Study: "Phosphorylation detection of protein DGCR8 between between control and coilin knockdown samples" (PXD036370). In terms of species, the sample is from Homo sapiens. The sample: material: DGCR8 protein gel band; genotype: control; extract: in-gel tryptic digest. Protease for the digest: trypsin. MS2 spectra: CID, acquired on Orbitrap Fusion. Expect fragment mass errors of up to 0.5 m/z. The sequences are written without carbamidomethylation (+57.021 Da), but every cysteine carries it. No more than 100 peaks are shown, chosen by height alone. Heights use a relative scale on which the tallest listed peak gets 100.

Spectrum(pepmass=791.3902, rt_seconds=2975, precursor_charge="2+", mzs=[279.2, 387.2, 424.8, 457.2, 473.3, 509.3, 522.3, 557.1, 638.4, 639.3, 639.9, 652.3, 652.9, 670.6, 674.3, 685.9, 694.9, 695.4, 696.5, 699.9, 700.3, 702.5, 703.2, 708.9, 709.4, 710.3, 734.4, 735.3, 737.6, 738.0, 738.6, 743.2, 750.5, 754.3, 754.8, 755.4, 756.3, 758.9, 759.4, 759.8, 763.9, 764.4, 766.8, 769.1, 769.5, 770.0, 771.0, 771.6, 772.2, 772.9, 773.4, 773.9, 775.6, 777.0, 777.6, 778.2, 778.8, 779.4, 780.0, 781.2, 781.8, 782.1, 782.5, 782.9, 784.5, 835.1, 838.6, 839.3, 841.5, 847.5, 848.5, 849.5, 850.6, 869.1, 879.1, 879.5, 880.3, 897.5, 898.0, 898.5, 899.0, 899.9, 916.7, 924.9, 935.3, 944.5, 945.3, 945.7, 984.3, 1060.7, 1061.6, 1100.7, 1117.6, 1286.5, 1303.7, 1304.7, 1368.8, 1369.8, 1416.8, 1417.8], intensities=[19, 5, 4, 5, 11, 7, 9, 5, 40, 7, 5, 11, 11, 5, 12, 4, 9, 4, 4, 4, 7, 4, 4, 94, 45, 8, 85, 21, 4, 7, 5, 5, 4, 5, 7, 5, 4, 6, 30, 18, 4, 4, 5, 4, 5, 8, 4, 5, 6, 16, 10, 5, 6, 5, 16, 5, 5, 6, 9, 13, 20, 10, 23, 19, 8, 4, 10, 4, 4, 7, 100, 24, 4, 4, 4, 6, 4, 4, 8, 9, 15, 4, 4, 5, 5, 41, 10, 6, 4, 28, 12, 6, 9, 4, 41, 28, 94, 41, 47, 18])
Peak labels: 279.2 y2, 473.3 b9^2, 509.3 b5, 522.3 y4, 638.4 b6, 639.3 b6 isotope, 708.9 b13^2, 734.4 y6, 735.3 y6 isotope, 782.5 precursor-18^2, 847.5 y7, 848.5 b8, 849.5 b8 isotope, 944.5 y8, 945.3 y8 isotope, 1060.7 b10, 1061.6 b10 isotope, 1117.6 b11, 1303.7 b12, 1304.7 b12 isotope, 1368.8 y12, 1369.8 y12 isotope, 1416.8 b13, 1417.8 b13 isotope
Leading candidate: GRPPTEPLPDGWIM[Oxidation] (99%)
Mods: oxidation on M14
Chemical formula: C71H108N18O21S
Monoisotopic mass: 1580.7657 Da
Precursor mass error: +0.1 ppm
Intensity explained: 59%
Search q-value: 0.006
Measured neutral mass: 1580.766 Da
Cleavage: one end was not made by the enzyme